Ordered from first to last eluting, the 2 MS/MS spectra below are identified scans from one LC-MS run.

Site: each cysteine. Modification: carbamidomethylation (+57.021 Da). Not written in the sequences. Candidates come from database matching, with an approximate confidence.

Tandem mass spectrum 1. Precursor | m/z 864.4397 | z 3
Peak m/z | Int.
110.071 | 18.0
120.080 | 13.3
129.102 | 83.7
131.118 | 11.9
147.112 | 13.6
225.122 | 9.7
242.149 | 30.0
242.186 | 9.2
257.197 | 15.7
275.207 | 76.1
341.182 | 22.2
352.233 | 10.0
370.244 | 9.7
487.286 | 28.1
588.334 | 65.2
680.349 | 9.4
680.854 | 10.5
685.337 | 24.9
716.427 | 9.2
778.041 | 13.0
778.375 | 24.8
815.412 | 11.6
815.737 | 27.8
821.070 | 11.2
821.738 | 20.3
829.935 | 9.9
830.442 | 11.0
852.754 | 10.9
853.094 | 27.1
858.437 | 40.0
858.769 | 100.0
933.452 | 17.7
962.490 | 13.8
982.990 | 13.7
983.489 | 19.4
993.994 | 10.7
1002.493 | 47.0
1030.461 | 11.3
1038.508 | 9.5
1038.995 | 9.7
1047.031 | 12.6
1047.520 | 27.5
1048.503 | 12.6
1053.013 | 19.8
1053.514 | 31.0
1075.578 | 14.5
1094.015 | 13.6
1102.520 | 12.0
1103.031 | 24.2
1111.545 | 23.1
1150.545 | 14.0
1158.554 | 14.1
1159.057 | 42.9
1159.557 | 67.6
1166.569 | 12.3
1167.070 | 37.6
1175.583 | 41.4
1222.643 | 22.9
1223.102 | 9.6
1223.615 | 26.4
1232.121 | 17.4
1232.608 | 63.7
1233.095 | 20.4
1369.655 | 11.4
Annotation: 147.112 (y1); 275.207 (y2); 487.286 (y4); 588.334 (y5); 933.452 (y8); 1175.583 (y10); 1232.608 (y11); 1369.655 (y12); 685.337 (y12++); 982.990 (y17++); 1111.545 (y19++); 821.738 (y21+++); 242.186 (b2); 370.244 (b3); 962.490 (b8); 1075.578 (b9); 1222.643 (b10); 680.349 (b11++); 829.935 (b14++); 1002.493 (b17++); 1053.013 (b18++); 1159.057 (b20++); 1223.102 (b21++); 129.102 (y1-H2O); 257.197 (y2-H2O); 1158.554 (y10-NH3); 1038.508 (y18-H2O++); 1038.995 (y18-NH3++); 1103.031 (y19-NH3++); 1166.569 (y20-H2O++); 352.233 (b3-H2O); 1150.545 (b20-NH3++); 858.437 (prec-H2O+++); 858.769 (prec-NH3+++); 242.149 (int(LQ)); 341.182 (int(PDK)); 110.071 (immonium H); 120.080 (immonium F); 680.854 (b11++ isotope); 830.442 (b14++ isotope); 983.489 (y17++ isotope); 1053.514 (b18++ isotope); 1159.557 (b20++ isotope)
Candidates:
  KLQQESTFLFHGNKTEDTPDKK [99%]
Formula: C114H179N31O38
Protein match: Nuclear pore complex protein Nup50 (NUP50, Q9UKX7)

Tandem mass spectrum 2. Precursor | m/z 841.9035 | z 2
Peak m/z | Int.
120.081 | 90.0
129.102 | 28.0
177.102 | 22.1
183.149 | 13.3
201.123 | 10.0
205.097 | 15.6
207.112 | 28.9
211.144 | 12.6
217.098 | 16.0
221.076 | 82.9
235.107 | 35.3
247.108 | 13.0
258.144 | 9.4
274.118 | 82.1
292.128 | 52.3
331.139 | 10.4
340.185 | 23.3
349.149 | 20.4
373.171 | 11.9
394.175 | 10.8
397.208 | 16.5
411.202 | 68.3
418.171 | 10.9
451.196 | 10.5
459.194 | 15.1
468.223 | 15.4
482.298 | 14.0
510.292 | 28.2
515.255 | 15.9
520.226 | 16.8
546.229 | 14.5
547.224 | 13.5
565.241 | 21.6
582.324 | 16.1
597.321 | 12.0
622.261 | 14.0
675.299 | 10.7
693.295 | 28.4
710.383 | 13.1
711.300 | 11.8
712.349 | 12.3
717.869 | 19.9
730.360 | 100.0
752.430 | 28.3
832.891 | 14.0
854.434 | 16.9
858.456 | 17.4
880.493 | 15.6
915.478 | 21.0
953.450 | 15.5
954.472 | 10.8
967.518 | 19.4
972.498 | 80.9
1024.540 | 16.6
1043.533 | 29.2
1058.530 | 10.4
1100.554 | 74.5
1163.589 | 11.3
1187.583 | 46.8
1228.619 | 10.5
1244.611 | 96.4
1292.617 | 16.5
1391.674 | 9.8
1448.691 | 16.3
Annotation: 221.076 (y2); 520.226 (y5); 730.360 (y7); 858.456 (y8); 915.478 (y9); 972.498 (y10); 1043.533 (y11); 1100.554 (y12); 1187.583 (y13); 1244.611 (y14); 1391.674 (y15); 1448.691 (y16); 235.107 (b2); 292.128 (b3); 711.300 (b8); 953.450 (b11); 1163.589 (b13); 1292.617 (b14); 373.171 (y4-H2O); 712.349 (y7-H2O); 217.098 (b2-H2O); 274.118 (b3-H2O); 565.241 (b6-H2O); 622.261 (b7-H2O); 693.295 (b8-H2O); 468.223 (b11-H2O++); 207.112 (a2); 832.891 (prec-H2O++); 177.102 (int(GF-CO)); 183.149 (int(PL-CO)); 201.123 (int(LS)); 205.097 (int(GF)); 211.144 (int(PL)); 258.144 (int(GLS)); 340.185 (int(PLE)); 349.149 (int(SGFG)); 397.208 (int(PLEG)); 510.292 (int(PLEGL)); 597.321 (int(PLEGLS)); 120.081 (immonium F)
Candidates:
  FSGFGSGAGGKPLEGLSN[Deamidated] [99%]
Formula: C74H111N19O26
Protein match: Nuclear pore complex protein Nup50 (NUP50, Q9UKX7)

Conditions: The sample was prepared from Homo sapiens. Ion dissociation was performed by HCD.